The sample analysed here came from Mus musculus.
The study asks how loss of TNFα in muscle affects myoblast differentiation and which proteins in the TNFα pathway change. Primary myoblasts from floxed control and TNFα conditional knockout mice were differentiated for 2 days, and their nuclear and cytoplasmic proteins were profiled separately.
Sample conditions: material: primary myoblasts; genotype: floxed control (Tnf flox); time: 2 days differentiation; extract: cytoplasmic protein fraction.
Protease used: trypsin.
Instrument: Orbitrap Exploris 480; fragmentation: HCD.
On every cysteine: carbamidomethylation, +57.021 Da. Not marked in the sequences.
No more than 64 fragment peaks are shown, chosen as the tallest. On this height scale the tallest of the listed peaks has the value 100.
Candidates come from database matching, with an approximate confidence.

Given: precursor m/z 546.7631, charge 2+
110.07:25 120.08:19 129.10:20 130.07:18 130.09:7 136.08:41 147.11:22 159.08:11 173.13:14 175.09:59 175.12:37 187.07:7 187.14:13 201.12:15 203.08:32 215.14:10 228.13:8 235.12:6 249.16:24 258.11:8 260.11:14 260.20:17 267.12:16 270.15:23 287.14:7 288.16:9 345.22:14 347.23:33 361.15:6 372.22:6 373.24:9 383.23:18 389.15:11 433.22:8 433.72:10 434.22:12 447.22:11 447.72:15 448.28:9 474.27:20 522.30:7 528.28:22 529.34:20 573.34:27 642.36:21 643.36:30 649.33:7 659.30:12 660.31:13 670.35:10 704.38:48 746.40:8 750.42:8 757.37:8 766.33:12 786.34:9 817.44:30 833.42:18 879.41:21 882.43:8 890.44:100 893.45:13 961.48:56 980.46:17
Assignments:
890.44: y8
175.09: a2
961.48: y9
704.38: y6
175.12: y1
203.08: b2
573.34: y5
474.27: y4
833.42: y7
345.22: y3
260.11: b3
389.15: b4
258.11: internal AGE
361.15: a4
Best match: MAGEMVEGLR
Chance of being right: 0.99
Alternatives: n/a
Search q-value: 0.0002; From protein: Fractalkine (Cx3cl1, O35188); Residues: 370-379; Observed mass: 1091.512 Da; Order not fixed by the main ion series: G8-L9